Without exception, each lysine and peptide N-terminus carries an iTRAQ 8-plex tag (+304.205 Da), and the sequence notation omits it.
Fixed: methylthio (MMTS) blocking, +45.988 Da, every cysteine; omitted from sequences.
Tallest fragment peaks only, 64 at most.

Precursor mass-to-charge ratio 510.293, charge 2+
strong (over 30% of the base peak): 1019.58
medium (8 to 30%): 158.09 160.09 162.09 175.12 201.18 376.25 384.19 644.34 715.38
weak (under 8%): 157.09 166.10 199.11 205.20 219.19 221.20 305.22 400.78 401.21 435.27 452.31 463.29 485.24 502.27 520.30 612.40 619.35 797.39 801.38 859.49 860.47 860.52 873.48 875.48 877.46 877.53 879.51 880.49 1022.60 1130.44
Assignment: ASGVPER
Certainty: probable
Modified residues: only the fixed ones
Molecular formula: C36[13C]7H74N13[15N]O14
Theoretical neutral mass: 1018.5714 Da
Share of listed intensity explained: 49%
Backbone bonds with an ion: 5 of 6
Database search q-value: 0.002
Source protein: Tubulin--tyrosine ligase-like protein 12 (TTLL12, Q14166)
Protein positions: 41-47
Measured neutral mass: 1018.571 Da
Fragment matches:
175.12	y1
376.25	b1
384.19	y3-NH3
401.21	y3
463.29	b2
520.30	b3
644.34	y6
1019.58	precursor

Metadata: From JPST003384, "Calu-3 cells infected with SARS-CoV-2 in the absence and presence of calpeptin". The biological material was derived from Homo sapiens. Sample details: strain: Calu-3; material: cells. enzyme=trypsin. Mass spectrometer used: TripleTOF 5600.